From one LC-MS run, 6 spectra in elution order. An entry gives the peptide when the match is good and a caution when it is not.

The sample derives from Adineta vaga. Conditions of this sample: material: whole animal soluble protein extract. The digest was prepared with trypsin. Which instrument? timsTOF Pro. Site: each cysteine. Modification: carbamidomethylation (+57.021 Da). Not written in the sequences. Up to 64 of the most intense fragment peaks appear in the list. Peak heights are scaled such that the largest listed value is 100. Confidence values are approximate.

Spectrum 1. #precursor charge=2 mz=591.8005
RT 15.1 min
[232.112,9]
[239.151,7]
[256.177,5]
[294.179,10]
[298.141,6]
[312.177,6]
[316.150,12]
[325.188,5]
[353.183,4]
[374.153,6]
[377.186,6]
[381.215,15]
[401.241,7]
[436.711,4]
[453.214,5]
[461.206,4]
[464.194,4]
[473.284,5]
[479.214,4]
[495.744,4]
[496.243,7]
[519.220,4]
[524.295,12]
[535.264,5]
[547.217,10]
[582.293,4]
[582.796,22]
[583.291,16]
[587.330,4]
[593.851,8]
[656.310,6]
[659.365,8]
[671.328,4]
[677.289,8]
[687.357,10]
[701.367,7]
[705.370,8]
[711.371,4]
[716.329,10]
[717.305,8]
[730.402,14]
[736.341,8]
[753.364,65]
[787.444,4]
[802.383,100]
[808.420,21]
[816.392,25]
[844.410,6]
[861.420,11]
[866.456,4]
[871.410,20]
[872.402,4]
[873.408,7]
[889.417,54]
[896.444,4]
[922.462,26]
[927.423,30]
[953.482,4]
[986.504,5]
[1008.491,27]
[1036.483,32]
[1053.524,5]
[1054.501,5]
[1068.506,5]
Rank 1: LDSLPTNEHR via the M+1 peak (almost certain, 99%)
Elemental formula: C49H80N16O18
Peak annotations:
753.364 → y6
582.796 → precursor-H2O 2+ 13C
316.150 → b3
736.341 → y6-NH3
377.186 → y6 2+
656.310 → y5
312.177 → y2
298.141 → b3-H2O
1068.506 → y9
866.456 → y7
953.482 → y8
582.293 → precursor-H2O 2+

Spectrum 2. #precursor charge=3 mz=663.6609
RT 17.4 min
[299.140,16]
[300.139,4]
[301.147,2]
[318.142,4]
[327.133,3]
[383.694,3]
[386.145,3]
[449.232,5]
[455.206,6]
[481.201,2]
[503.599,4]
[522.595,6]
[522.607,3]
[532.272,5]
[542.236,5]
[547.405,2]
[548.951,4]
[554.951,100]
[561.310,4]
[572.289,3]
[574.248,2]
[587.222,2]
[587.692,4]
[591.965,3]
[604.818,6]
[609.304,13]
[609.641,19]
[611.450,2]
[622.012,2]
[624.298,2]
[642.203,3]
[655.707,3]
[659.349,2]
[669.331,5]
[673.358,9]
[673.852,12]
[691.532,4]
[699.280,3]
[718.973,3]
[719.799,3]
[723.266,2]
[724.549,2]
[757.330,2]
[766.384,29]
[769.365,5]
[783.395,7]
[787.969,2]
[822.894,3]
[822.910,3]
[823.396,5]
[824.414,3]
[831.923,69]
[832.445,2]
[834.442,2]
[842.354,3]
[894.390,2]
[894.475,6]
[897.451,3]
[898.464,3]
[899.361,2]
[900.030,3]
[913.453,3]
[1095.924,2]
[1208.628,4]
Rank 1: YYP[+15.9949]GFHSVQKPHEVER (about even, 55%) or YYPGFH[+15.9949]SVQKPHEVER (less likely, 15%)
Peak annotations, assuming the first:
554.951 → y14 3+
831.923 → y14 2+
766.384 → y6
609.641 → y15 3+ 13C
299.140 → a2
609.304 → y15 3+
673.358 → y11 2+
455.206 → int P[+15.9949]GFH
604.818 → y10 2+
894.475 → y7
532.272 → y4
669.331 → y5
542.236 → int P[+15.9949]GFHS
823.396 → y14-NH3 2+
318.142 → int P[+15.9949]GF
1208.628 → y10
561.310 → y9 2+
383.694 → y6 2+
327.133 → b2
822.910 → y14-H2O 2+
913.453 → y15 2+

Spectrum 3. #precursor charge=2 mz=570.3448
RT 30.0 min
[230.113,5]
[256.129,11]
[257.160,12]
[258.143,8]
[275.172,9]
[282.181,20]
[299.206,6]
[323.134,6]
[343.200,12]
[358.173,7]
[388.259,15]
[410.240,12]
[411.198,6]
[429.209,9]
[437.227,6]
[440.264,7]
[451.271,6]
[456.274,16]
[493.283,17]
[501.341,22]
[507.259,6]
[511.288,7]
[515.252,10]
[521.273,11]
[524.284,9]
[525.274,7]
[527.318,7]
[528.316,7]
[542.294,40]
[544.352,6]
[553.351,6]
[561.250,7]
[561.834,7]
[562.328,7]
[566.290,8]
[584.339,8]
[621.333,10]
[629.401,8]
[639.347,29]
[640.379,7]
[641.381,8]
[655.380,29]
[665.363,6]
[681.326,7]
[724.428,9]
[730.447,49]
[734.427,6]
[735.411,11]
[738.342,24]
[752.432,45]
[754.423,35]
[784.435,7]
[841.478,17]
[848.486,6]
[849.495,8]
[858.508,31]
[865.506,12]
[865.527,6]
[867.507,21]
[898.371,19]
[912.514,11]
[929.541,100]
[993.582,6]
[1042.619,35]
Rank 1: PLAQTQLIQK (almost certain, 99%)
Elemental formula: C51H90N14O15
Peak annotations:
929.541 → y8
730.447 → y6
752.432 → b7
1042.619 → y9
858.508 → y7
639.347 → b6
501.341 → y4
282.181 → b3
493.283 → b5-H2O
841.478 → y7-NH3
456.274 → y8-H2O 2+
388.259 → y3
410.240 → b4
343.200 → int TQL
865.506 → b8
257.160 → y2-H2O
735.411 → b7-NH3
912.514 → y8-NH3
621.333 → b6-H2O
429.209 → int AQTQ
275.172 → y2
629.401 → y5
258.143 → y2-NH3
511.288 → b5
561.834 → precursor-NH3 2+
358.173 → int QTQ
993.582 → b9
734.427 → b7-H2O
848.486 → b8-NH3
230.113 → int QT

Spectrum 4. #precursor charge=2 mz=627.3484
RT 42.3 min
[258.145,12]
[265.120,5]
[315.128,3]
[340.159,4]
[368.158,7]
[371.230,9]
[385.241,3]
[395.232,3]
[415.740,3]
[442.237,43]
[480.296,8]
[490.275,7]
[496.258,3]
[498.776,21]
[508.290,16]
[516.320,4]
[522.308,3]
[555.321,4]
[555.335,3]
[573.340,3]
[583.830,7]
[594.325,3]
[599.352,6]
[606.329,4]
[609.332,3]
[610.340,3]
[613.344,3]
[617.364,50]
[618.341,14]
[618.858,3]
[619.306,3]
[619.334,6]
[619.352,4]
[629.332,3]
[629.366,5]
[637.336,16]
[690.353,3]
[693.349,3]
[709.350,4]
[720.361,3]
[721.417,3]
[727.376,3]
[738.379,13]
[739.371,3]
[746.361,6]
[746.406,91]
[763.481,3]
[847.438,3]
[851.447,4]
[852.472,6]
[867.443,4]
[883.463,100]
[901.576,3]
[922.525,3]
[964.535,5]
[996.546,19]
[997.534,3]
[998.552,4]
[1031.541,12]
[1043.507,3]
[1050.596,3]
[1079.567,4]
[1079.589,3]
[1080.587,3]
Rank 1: EKIHETLLS[+27.9949]R (highly likely, 90%)
Elemental formula: C54H92N16O18
Peak annotations:
883.463 → y7
746.406 → y6
617.364 → y5
442.237 → y7 2+
498.776 → y8 2+
996.546 → y8
637.336 → b5
508.290 → b4
618.341 → precursor-H2O 2+
738.379 → b6
258.145 → b2
371.230 → b3
480.296 → a4
490.275 → b4-H2O
368.158 → int HET
599.352 → y5-H2O
964.535 → b8
1079.567 → b9
516.320 → y4
720.361 → b6-H2O
609.332 → a5

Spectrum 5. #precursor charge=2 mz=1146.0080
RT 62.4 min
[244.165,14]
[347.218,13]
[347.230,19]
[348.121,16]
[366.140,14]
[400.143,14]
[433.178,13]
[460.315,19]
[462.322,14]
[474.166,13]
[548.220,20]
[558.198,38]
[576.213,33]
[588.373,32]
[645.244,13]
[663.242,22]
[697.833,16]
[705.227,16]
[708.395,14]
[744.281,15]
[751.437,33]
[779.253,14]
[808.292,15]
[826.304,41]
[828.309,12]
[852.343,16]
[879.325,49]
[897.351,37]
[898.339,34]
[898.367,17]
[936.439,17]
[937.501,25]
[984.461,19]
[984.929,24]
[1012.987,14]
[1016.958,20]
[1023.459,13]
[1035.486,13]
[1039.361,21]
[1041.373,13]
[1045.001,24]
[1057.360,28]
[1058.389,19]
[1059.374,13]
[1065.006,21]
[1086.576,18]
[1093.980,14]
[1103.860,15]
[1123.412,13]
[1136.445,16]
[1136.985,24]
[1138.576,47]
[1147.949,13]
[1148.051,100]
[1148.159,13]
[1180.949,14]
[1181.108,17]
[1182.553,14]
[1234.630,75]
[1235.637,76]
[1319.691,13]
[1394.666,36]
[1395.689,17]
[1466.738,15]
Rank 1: DGSCGVSYACPEAGEYQISIK (more likely than not, 75%)
Peak annotations:
1235.637 → y11 13C
1234.630 → y11
879.325 → b9-H2O
826.304 → b8
558.198 → b6-H2O
897.351 → b9
1394.666 → y12
751.437 → y6
576.213 → b6
588.373 → y5
937.501 → y8
663.242 → b7
1039.361 → b10-H2O
347.230 → y3
460.315 → y4
936.439 → y17 2+
697.833 → y12 2+
808.292 → b8-H2O

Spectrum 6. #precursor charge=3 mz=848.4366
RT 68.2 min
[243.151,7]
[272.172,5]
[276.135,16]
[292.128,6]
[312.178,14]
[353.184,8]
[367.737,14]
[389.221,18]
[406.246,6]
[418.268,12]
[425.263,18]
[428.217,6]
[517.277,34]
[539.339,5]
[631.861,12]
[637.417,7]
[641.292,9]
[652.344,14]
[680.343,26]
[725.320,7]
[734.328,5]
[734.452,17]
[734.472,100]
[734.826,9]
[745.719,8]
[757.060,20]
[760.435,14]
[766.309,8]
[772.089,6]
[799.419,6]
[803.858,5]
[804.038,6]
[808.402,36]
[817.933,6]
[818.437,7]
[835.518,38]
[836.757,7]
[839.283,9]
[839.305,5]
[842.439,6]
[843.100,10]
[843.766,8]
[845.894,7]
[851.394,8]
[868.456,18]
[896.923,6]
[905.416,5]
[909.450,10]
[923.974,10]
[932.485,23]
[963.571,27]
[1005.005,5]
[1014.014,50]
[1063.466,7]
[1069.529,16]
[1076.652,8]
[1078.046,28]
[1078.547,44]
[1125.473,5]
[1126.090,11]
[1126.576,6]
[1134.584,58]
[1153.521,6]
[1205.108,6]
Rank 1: FQLQYQTEEQGT[+27.9949]LNTPVIIHR (more likely than not, 80%)
Peak annotations:
734.472 → y6
1134.584 → y19 2+
1014.014 → y17 2+
1078.547 → y18 2+ 13C
835.518 → y7
808.402 → b6
517.277 → b4
1078.046 → y18 2+
680.343 → b5
932.485 → y16 2+
389.221 → b3
868.456 → y15 2+
425.263 → y3
276.135 → b2
1069.529 → y18-NH3 2+
312.178 → y2
652.344 → a5
367.737 → y6 2+
418.268 → y7 2+
1126.090 → y19-NH3 2+
909.450 → b7
923.974 → y16-NH3 2+
637.417 → y5
818.437 → y14 2+ 13C
817.933 → y14 2+
842.439 → precursor-H2O 3+
428.217 → int QGT[+27.9949]L
292.128 → int QY
799.419 → y20 3+
1005.005 → y17-H2O 2+